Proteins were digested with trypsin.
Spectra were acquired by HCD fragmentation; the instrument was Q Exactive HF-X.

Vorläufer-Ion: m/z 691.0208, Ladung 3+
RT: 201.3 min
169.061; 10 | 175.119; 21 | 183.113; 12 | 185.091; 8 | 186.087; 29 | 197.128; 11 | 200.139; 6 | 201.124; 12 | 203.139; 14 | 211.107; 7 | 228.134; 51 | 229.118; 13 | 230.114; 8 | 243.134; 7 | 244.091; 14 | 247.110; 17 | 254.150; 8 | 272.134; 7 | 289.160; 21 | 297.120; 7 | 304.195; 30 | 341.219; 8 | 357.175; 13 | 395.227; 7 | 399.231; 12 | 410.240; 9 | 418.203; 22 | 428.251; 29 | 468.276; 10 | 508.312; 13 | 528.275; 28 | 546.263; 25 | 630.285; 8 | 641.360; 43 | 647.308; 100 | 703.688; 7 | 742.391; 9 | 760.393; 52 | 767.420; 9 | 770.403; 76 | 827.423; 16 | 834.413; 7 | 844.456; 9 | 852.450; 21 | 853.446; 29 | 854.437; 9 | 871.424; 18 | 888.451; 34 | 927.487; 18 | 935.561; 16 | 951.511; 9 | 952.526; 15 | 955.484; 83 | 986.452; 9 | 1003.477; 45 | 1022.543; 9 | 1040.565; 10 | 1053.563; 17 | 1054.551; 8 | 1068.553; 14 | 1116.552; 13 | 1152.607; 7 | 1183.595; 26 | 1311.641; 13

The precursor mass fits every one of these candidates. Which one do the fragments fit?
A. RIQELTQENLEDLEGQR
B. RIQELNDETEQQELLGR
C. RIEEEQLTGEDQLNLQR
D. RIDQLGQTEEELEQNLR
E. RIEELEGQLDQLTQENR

E, peptide RIEELEGQLDQLTQENR.

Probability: 99%
Peak identities:
  647.31 y5
  955.48 b8
  770.40 b6
  760.39 y6
  1003.48 y8
  641.36 b5
  888.45 y7
  186.09 int GQ
  528.28 b4
  1183.60 b10
  546.26 y4
  418.20 y3
  175.12 y1
  289.16 y2
  927.49 a8
  871.42 y7-NH3
  827.42 b7
  244.09 int DQ
  1068.55 b9
  229.12 int LD
  1311.64 b11
  1116.55 y9
  357.18 int QLD
  201.12 int LD-CO
  399.23 b3
  1040.57 a9
  986.45 y8-NH3
  630.29 y5-NH3
  230.11 int TQ
  272.13 y2-NH3
  243.13 int IE